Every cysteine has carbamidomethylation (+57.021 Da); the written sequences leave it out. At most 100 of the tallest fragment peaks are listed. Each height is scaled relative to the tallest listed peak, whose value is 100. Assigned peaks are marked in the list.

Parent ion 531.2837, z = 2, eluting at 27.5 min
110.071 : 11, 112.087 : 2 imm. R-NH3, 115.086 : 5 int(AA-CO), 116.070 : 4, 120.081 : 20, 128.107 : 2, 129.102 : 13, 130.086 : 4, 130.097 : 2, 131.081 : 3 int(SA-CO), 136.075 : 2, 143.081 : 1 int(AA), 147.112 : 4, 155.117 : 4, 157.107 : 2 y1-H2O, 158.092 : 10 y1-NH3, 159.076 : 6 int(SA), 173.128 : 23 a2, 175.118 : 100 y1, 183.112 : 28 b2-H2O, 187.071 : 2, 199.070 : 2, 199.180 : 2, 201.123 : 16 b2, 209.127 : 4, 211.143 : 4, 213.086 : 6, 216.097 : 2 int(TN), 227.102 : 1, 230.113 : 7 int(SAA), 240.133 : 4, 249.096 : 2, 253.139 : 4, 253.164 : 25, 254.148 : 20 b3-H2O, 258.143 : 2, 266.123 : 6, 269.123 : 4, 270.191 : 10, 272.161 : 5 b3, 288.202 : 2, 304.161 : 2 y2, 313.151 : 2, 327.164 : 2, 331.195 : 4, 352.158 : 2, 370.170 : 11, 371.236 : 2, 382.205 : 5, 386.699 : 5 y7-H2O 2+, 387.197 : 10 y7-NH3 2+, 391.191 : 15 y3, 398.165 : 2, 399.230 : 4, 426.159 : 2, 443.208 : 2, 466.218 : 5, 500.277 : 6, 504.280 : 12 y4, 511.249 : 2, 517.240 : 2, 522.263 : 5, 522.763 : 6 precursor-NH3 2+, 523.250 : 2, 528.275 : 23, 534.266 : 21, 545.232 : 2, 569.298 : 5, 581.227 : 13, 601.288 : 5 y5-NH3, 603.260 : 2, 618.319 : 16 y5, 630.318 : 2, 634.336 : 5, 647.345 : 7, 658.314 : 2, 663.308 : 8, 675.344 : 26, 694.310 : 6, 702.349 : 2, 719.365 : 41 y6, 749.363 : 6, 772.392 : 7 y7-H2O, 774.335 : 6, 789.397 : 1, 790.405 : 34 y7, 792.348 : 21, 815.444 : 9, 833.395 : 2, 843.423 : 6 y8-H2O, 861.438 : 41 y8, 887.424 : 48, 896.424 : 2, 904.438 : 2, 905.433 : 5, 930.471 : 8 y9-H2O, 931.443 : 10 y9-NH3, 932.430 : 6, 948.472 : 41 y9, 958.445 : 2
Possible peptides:
- ISAATNLSER	secure, 99%
Chemical formula: C43H76N14O17; Intensity explained: 53%; Organism: Homo sapiens; Neutral mass: 1060.553 Da; Residues whose order the peaks leave open: none

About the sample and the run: Species of origin: Homo sapiens. Proteins were subjected to digestion with trypsin. Fragmentation used: HCD.